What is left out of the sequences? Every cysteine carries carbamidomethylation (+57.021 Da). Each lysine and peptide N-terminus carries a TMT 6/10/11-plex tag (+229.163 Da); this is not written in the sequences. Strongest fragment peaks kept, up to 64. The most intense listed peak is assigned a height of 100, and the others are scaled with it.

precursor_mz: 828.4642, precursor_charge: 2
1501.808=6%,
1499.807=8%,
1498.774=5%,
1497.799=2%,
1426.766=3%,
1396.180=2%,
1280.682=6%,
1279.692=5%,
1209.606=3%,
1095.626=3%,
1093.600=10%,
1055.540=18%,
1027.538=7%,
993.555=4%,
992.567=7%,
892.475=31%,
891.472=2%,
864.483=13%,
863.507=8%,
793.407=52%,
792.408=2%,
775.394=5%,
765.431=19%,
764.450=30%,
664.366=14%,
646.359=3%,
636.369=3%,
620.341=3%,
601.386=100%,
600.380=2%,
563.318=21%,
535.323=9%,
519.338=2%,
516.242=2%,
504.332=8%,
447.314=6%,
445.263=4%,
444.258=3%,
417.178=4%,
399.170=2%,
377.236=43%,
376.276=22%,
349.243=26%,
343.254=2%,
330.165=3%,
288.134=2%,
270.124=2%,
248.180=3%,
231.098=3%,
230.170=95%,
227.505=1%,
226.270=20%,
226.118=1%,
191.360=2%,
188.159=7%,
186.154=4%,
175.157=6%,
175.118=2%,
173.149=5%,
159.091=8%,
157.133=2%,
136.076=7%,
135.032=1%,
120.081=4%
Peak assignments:
376.276	y1 +K
447.314	y2 +A
504.332	y3 +G
601.386	y4 +P
764.450	y5 +Y
863.507	y6 +V
992.567	y7 +E
1093.600	y8 +T
1279.692	y9 +W
377.236	b1 +F
563.318	b2 +W
664.366	b3 +T
793.407	b4 +E
892.475	b5 +V
1055.540	b6 +Y
1209.606	b8 +PG
646.359	b3-H2O
775.394	b4-H2O
349.243	a1
535.323	a2
636.369	a3
864.483	a5
1027.538	a6
226.118	int(PGA)
231.098	int(TE)
270.124	int(WT-H2O)
288.134	int(WT)
330.165	int(TEV)
417.178	int(WTE)
516.242	int(WTEV)
120.081	F immonium
136.076	Y immonium
159.091	W immonium
230.170	intact tag
Sequences that fit:
1) FWTEVYPGAK (99%)
PTMs: only the fixed ones
Molecular formula: C75[13C]8H120N14[15N]2O19
Precursor mass error: +0.8 ppm
Species: Homo sapiens
Precursor neutral mass: 1654.914 Da
Stretches of unproven order: none

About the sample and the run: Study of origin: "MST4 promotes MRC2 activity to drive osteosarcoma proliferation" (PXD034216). organism=Homo sapiens. The sample: strain: SaOS-2; material: osteosarcoma cells; tmt mix: MST4 overexpression and empty vector control, three replicates each. Proteins were digested with trypsin. MS2 spectra: HCD, acquired on Orbitrap Fusion.